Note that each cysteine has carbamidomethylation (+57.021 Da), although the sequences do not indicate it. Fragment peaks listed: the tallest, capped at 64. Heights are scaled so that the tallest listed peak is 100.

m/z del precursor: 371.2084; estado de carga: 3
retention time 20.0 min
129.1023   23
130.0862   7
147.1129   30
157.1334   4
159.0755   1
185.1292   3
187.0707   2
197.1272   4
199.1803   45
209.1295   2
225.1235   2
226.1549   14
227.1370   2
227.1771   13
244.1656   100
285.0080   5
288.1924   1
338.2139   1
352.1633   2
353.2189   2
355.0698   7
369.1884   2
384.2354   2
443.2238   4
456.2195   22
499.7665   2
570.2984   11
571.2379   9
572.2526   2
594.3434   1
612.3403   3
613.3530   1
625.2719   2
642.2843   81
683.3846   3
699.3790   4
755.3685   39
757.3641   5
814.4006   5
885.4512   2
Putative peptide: LLADSPRDPK
Probability correct: 0.99
PTMs: none | Formula: C48H82N14O16 | Theoretical neutral mass: 1110.6033 Da | Matched intensity: 61% | Bond coverage: 7 of 9 | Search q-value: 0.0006 | Precursor neutral mass: 1110.603 Da | Order not fixed by the main ion series: P6-D8
What each peak is: 129.1023 [y1-H2O] | 130.0862 [y1-NH3] | 147.1129 [y1] | 157.1334 [int(LA-CO)] | 159.0755 [int(AD-CO)] | 185.1292 [int(LA)] | 187.0707 [int(AD)] | 199.1803 [a2] | 226.1549 [y2-H2O] | 227.1370 [y2-NH3] | 227.1771 [b2] | 244.1656 [y2] | 369.1884 [int(PRD)] | 443.2238 [y8++] | 456.2195 [int(DSPR)] | 499.7665 [y9++] | 594.3434 [y5-H2O] | 612.3403 [y5] | 699.3790 [y6] | 814.4006 [y7] | 885.4512 [y8]

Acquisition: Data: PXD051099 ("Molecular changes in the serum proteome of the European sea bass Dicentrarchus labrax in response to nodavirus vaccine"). Species of origin: Dicentrarchus labrax. The sample: material: blood serum. Digested with trypsin. MS used: Orbitrap Exploris 480.